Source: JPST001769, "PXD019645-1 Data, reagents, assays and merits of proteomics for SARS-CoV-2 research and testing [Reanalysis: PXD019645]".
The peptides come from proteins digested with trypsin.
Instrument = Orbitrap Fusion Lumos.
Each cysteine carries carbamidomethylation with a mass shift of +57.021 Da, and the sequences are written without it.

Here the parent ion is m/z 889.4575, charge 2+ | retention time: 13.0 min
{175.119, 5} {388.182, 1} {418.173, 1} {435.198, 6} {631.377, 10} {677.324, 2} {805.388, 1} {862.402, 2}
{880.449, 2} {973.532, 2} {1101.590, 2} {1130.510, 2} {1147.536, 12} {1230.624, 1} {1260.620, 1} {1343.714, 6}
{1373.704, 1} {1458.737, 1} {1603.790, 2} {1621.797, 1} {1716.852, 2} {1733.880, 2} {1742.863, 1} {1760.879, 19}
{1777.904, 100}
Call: RYDLEQGLGDLLTER (almost certain)
Elemental formula: C76H124N22O27; Monoisotopic mass: 1776.9006 Da; Error: -0.1 ppm; Explained intensity: 87%; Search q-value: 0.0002; Measured neutral mass: 1776.900 Da; Residues whose order the peaks leave open: L8-D10, T13-E14
Fragment matches:
{175.119, 5}(y1) {388.182, 1}(y3-NH3) {418.173, 1}(b3-NH3) {435.198, 6}(b3) {631.377, 10}(y5) {677.324, 2}(b5) {805.388, 1}(b6) {862.402, 2}(b7)
{880.449, 2}(precursor-H2O++) {973.532, 2}(y9) {1101.590, 2}(y10) {1130.510, 2}(b10-NH3) {1147.536, 12}(b10) {1230.624, 1}(y11) {1260.620, 1}(b11) {1343.714, 6}(y12)
{1373.704, 1}(b12) {1458.737, 1}(y13) {1603.790, 2}(b14) {1621.797, 1}(y14) {1716.852, 2}(unknown) {1733.880, 2}(unknown) {1742.863, 1}(unknown) {1760.879, 19}(unknown)
{1777.904, 100}(precursor)